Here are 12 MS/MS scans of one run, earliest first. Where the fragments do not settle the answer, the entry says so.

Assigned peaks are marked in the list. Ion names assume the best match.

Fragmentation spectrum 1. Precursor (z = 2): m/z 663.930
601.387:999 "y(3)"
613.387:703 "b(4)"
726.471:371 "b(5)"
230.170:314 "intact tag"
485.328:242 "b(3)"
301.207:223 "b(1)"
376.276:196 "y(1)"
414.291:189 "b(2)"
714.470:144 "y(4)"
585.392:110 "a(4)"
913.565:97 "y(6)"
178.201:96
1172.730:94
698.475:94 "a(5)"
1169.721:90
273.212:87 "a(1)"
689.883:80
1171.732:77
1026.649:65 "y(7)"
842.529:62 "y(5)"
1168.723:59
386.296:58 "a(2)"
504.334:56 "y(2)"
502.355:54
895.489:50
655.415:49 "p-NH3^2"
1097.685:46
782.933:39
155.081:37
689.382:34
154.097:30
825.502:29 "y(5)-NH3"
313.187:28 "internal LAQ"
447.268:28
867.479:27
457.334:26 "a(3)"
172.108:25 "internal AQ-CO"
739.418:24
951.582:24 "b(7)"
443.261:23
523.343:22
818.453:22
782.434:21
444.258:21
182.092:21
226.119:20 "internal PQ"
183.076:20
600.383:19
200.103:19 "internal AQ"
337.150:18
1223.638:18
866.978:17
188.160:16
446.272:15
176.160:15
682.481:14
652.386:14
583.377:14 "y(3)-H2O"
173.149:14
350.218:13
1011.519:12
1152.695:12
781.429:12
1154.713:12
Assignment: [TMT6plex]-ALAQIPQK[TMT6plex] - very high
Explained intensity: 77%
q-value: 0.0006
Observed mass: 1325.845 Da

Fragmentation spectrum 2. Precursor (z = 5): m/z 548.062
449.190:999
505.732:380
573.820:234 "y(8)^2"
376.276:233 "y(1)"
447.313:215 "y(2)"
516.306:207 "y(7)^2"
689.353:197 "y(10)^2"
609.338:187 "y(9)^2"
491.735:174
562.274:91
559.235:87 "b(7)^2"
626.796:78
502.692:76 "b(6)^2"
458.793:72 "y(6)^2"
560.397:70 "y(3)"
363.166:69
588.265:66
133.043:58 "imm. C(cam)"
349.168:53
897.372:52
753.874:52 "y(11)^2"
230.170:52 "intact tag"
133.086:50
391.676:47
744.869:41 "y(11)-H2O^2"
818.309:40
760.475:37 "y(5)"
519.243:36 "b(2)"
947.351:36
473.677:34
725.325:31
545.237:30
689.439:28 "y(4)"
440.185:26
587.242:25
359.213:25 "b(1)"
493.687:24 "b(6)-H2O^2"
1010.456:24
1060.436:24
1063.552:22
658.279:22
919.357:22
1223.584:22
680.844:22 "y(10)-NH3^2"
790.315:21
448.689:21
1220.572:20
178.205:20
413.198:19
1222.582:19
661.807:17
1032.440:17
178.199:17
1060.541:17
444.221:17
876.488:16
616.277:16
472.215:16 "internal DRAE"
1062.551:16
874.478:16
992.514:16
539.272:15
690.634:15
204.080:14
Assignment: [TMT6plex]-EC[Carbamidomethyl]C[Carbamidomethyl]H[Oxidation]GDLLEC[Carbamidomethyl]ADDRAELAK[TMT6plex] - moderate
Observed mass: 2735.274 Da

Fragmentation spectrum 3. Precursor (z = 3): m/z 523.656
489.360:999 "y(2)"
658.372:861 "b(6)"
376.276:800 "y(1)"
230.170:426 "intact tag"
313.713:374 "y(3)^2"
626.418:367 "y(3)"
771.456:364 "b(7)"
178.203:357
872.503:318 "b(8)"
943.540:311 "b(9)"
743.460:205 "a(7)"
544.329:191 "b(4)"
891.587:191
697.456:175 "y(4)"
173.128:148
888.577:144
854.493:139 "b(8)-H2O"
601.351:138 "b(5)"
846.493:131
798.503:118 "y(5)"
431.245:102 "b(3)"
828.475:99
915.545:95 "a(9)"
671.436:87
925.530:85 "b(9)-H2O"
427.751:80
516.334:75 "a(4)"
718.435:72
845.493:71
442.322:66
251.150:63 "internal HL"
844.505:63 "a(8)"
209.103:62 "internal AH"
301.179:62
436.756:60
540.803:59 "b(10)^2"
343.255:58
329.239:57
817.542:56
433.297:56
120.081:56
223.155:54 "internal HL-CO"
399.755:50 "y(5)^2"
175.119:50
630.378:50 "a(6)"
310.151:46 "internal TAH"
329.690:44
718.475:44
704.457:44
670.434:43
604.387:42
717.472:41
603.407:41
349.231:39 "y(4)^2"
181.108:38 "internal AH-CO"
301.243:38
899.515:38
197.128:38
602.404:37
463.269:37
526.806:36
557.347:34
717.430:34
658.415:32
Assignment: [TMT6plex]-GSGLGGLTAHLK[TMT6plex] - very high
Explained intensity: 73%
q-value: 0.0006
Observed mass: 1567.946 Da

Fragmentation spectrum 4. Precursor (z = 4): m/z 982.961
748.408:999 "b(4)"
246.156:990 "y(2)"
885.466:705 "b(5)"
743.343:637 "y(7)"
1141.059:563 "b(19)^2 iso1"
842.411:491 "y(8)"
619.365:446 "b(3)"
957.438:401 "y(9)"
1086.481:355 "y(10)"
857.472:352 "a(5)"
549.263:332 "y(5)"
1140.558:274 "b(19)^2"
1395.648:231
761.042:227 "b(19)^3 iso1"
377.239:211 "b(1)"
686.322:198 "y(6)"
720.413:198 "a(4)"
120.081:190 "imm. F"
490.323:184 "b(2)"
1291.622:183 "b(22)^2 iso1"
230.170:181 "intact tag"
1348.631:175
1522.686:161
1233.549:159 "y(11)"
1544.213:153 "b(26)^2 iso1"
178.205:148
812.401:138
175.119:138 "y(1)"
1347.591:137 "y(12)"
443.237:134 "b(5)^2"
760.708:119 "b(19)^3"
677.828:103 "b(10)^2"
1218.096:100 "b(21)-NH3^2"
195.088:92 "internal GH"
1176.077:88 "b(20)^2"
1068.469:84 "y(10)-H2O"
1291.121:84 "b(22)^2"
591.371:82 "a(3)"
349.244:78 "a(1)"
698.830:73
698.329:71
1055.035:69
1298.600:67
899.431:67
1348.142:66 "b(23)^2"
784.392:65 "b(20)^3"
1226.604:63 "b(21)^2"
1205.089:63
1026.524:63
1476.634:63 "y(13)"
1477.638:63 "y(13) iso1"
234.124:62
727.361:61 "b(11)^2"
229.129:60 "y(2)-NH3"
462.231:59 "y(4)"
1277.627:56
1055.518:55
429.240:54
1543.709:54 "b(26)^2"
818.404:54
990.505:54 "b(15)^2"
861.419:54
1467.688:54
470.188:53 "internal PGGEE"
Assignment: [TMT6plex]-FLEEHPGGEEVLREQAGGDATENFEDVGHSTDAR picked at isotope +1 - high
Explained intensity: 86%
Protein match: Cytochrome b5 (Cyb5a, P56395)
Observed mass: 3927.815 Da (M+1 peak)

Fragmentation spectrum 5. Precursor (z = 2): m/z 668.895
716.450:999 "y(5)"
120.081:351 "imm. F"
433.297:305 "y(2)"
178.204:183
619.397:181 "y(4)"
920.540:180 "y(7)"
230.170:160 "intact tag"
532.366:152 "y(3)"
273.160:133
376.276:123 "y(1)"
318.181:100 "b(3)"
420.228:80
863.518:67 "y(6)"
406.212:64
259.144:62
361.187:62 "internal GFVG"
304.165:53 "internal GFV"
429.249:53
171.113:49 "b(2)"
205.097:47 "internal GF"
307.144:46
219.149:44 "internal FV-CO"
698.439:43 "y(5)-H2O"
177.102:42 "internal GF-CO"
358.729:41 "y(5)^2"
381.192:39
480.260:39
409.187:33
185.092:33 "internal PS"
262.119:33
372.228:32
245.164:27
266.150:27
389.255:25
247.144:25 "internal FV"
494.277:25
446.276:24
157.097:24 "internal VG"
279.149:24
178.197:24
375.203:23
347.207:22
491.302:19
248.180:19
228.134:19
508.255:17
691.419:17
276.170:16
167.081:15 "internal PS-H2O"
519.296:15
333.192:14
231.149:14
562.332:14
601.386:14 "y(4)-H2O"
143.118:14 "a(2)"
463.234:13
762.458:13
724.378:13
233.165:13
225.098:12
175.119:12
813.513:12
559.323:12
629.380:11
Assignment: IGFVGFPSVGK[TMT6plex] - very high
Explained intensity: 71%
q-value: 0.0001
Protein match: Developmentally-regulated GTP-binding protein 1 (Drg1, P32233)
Observed mass: 1335.775 Da

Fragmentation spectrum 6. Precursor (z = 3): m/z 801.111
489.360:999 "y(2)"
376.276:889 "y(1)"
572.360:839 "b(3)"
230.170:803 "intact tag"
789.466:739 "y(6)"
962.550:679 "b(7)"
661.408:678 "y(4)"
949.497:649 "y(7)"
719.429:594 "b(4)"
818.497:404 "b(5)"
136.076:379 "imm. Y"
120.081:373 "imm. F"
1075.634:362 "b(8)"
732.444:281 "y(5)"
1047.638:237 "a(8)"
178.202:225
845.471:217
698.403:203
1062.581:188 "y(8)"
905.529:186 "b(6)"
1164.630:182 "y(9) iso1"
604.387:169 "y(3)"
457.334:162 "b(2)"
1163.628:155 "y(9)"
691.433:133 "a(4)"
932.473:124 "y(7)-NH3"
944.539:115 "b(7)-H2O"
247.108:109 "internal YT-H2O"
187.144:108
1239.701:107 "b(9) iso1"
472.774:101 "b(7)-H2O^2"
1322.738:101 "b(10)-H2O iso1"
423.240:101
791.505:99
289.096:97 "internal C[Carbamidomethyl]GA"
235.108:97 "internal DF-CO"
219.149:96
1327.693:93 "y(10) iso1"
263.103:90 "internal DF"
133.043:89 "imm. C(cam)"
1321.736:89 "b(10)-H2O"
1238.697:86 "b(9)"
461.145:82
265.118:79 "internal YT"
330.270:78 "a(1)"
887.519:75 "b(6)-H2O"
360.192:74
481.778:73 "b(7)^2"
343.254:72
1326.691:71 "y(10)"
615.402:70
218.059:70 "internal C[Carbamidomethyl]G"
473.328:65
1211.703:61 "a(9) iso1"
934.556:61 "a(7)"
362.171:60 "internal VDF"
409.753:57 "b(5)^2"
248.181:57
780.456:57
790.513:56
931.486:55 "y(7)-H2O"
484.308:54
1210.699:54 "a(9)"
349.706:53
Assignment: K[TMT6plex]VDFVSGLYTLC[Carbamidomethyl]GAGDIK[TMT6plex] - very high
Explained intensity: 88%
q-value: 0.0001
Protein match: Homogentisate 1,2-dioxygenase (Hgd, O09173)
Observed mass: 2400.311 Da

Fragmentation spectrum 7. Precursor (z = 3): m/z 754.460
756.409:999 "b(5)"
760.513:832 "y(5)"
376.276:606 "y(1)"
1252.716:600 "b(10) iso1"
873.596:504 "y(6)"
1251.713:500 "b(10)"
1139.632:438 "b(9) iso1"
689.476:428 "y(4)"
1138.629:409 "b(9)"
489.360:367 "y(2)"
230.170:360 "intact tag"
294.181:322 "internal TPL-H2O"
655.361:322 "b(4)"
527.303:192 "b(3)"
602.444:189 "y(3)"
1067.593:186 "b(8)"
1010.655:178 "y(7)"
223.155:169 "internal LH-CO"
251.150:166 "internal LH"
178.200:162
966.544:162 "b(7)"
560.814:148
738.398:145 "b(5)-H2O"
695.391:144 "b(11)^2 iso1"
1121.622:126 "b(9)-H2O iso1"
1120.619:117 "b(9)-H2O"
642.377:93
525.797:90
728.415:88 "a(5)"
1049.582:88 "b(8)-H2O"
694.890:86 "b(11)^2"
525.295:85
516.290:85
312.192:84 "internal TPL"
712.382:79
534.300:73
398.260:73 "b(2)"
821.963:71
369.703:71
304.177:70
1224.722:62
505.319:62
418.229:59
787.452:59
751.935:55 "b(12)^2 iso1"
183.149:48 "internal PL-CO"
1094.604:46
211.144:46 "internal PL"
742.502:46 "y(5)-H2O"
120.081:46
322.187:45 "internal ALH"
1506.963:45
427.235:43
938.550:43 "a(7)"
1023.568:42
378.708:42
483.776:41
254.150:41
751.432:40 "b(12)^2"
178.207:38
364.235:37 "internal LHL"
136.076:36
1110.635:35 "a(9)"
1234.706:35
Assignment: [TMT6plex]-PAEQTPLTALHLASLIK[TMT6plex] - very high
Explained intensity: 84%
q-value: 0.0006
Protein match: Aldehyde dehydrogenase 1A1 (Aldh1a1, P24549)
Observed mass: 2260.358 Da

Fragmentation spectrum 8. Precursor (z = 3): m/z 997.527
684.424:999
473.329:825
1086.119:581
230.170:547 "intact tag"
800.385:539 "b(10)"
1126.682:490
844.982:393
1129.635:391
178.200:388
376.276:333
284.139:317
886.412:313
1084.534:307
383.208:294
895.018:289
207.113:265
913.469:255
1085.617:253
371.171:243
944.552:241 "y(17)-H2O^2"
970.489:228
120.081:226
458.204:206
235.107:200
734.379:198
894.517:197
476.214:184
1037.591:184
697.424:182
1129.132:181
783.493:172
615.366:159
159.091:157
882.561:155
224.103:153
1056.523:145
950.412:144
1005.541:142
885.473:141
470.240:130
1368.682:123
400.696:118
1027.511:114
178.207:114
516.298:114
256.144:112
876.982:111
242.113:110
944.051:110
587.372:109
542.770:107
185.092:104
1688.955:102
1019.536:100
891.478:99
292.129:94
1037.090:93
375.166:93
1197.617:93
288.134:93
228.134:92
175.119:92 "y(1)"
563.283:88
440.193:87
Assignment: [TMT6plex]-GGGGGGGGGGGGGGGGGGQ[Deamidated]PLRPPVVGSNK[TMT6plex]GR - very low; else [TMT6plex]-GGGGGGGGGGGGGGGGGGQPLRPPVVGSN[Deamidated]K[TMT6plex]GR - very low
Observed mass: 2989.559 Da

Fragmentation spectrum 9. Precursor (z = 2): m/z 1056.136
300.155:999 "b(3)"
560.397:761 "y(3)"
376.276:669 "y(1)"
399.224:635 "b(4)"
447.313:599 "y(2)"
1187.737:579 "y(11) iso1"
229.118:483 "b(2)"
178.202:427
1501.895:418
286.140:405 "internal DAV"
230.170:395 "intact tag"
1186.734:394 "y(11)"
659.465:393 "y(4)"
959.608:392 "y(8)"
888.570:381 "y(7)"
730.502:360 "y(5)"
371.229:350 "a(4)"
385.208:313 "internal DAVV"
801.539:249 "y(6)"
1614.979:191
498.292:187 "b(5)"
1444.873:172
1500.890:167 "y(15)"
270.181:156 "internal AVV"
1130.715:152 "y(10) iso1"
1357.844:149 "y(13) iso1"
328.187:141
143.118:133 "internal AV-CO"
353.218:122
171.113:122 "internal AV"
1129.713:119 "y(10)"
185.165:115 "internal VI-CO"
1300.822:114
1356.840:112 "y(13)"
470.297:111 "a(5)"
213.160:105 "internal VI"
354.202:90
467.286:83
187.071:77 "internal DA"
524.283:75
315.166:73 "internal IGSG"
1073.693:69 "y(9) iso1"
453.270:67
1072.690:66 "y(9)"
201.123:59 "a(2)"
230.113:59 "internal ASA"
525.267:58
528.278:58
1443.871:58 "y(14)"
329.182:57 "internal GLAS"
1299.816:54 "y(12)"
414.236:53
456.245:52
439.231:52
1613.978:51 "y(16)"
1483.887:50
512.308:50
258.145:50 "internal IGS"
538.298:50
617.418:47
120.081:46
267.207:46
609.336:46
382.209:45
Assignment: LDAVVIGSGIGGLASAAVLAK[TMT6plex] - very high
Explained intensity: 81%
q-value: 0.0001
Protein match: All-trans-retinol 13,14-reductase (Retsat, Q64FW2)
Observed mass: 2110.257 Da

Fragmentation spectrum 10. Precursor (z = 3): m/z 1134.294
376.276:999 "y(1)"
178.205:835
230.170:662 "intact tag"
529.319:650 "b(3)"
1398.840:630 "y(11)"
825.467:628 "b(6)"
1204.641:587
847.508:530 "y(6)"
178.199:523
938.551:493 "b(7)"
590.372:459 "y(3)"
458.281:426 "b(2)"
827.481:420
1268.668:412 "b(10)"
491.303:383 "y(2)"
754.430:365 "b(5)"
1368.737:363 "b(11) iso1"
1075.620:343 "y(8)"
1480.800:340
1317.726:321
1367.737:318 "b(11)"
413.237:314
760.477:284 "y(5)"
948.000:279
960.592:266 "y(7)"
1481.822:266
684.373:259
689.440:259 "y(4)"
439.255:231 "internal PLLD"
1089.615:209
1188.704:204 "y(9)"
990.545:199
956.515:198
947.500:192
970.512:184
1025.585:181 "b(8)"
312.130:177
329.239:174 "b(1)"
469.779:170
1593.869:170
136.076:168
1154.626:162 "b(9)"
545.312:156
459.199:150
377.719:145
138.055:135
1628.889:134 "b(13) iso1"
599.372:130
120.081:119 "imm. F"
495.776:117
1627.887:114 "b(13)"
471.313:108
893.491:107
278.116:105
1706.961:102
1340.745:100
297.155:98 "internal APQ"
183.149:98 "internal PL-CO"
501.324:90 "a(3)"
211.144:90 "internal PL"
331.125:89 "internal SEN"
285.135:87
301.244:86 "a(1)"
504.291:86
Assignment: [TMT6plex]-VEAPQALSENVLFGM[Oxidation]GNPLLDISAVVDK[TMT6plex] - high
Explained intensity: 58%
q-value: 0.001
Protein match: Adenosine kinase (Adk, P55264)
Observed mass: 3399.860 Da

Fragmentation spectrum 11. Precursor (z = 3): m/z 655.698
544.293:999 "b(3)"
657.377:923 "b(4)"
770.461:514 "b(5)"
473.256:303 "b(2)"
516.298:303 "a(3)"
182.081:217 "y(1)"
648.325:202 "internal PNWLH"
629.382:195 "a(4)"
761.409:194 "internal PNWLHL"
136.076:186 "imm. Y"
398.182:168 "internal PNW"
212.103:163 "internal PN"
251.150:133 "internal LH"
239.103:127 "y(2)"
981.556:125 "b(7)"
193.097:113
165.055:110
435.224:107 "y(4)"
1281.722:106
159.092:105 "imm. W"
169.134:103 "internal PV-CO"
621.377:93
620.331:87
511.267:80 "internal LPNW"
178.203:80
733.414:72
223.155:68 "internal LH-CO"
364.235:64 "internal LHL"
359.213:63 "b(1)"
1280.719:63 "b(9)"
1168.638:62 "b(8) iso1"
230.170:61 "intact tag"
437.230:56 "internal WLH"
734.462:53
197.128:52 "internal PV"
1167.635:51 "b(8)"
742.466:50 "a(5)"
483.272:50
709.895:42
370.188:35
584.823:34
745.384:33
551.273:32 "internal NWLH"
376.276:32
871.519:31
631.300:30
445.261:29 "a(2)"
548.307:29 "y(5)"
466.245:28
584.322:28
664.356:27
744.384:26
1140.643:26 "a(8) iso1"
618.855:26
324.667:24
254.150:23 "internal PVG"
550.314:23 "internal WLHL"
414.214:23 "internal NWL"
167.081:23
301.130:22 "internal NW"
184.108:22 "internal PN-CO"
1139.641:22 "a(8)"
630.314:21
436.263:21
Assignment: [TMT6plex]-ENALLPNWLHLPVGY - very high
Explained intensity: 83%
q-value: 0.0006
Protein match: Fumarylacetoacetase (Fah, P35505)
Observed mass: 1964.072 Da

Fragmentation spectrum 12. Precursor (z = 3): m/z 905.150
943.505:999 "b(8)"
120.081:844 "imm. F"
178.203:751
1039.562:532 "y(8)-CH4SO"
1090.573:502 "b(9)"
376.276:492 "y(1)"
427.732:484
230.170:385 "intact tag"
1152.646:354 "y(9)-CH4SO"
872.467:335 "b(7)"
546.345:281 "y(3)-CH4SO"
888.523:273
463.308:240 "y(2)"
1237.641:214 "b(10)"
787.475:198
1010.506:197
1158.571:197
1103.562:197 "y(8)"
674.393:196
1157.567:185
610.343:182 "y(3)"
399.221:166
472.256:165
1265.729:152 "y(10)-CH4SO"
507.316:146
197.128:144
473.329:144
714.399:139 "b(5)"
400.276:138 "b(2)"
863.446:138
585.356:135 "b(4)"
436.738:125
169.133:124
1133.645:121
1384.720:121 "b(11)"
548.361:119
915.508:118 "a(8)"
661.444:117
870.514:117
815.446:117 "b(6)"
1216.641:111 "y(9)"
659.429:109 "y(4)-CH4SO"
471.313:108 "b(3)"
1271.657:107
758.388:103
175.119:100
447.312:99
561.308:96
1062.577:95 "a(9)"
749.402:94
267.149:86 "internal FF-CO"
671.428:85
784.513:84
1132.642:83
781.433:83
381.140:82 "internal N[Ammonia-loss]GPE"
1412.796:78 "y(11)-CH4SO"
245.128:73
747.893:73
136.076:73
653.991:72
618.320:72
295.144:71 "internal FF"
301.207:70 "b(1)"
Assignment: [TMT6plex]-AVANETGAFFFLIN[Ammonia-loss]GPEIM[Oxidation]SK[TMT6plex] - moderate
Observed mass: 2712.428 Da

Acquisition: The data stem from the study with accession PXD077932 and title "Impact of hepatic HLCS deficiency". Sample species: Mus musculus. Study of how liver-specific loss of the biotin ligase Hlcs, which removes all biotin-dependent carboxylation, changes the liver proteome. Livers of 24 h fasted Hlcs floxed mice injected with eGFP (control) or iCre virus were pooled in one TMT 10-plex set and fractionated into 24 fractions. Recorded for this sample: run type: fraction series; material: liver; genotype: Hlcs floxed; time: 24 h fasted; tmt mix: eGFP-injected control and iCre-injected Hlcs liver knockout; fraction: 11. Digestion enzyme: trypsin. MS2 spectra: HCD, acquired on Orbitrap Fusion Lumos.